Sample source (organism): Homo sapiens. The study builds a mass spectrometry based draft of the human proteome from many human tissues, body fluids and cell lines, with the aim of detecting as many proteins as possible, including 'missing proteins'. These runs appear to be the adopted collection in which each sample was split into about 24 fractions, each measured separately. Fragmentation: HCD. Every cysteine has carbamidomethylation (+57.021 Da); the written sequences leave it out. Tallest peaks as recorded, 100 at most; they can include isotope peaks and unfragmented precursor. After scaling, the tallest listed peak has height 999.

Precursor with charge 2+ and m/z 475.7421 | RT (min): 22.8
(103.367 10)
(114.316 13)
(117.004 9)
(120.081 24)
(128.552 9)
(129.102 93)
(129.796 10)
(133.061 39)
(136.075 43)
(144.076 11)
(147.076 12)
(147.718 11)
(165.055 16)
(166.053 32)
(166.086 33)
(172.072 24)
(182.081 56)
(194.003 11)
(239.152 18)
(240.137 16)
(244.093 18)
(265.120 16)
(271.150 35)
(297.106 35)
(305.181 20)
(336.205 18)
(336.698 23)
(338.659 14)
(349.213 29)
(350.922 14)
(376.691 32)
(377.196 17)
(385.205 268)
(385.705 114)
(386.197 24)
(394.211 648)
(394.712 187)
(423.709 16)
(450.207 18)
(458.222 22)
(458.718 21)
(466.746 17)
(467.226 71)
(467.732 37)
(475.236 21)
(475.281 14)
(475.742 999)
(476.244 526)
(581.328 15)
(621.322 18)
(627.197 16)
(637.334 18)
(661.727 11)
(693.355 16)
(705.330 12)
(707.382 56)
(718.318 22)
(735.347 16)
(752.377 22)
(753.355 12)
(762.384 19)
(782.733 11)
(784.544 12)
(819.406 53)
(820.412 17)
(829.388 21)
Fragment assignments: Y immonium (136.075), y1 (182.081), y2 (297.106), y6²⁺ (376.691), y6²⁺+i (377.196), b6²⁺ (385.205), b6²⁺+i (385.705), prec-NH3²⁺ (467.226), prec-NH3²⁺+i (467.732), prec²⁺ (475.742), prec²⁺+i (476.244), y5 (621.322), y6-NH3 (735.347), y6 (752.377)
Candidate: [+42.0106]-RMKVPDY [fairly high, 85%]
Modified residues: acetylation on the N-terminus
Molecular formula: C42H67N11O12S
Mass error: +0.5 ppm
Share of listed intensity explained: 55%
From protein: StAR-related lipid transfer protein 13 (STARD13, Q9Y3M8)
Precursor neutral mass: 949.470 Da
Order taken from the database: K3-P5